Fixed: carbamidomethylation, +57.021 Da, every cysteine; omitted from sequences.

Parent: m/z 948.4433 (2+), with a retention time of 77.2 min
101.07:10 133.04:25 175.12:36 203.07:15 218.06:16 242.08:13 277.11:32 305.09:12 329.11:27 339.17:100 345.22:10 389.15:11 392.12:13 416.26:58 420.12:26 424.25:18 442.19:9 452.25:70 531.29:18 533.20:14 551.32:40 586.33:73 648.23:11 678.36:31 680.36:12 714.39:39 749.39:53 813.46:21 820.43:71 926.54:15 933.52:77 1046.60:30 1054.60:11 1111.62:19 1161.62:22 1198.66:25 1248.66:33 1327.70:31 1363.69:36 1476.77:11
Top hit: DSGCLDSDILAAFDAAVR [99%]
PTMs: only the fixed ones
Calculated monoisotopic mass: 1894.8731 Da
Explained intensity: 54%
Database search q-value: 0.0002
Protein: Subtilisin-like protease SBT1.6 (SBT1.6, O49607)
Taxon: Arabidopsis thaliana
Residues whose order the peaks leave open: D1-S2, G3-C4, A16-V17
Ion assignments: 175.12 y(1); 345.22 y(3); 416.26 y(4); 531.29 y(5); 678.36 y(6); 749.39 y(7); 820.43 y(8); 933.52 y(9); 1046.60 y(10); 1161.62 y(11); 1248.66 y(12); 1363.69 y(13); 1476.77 y(14); 203.07 b(2); 420.12 b(4); 533.20 b(5); 648.23 b(6); 242.08 b(3)-18; 392.12 a(4); 218.06 GC internal; 305.09 SGC internal; 389.15 CLD internal; 133.04 imm. C(cam)

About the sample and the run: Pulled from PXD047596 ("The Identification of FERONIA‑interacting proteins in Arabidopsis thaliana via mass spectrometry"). Biological source: Arabidopsis thaliana. Enzyme: trypsin. The instrument was Q Exactive HF-X, and the fragmentation method was HCD.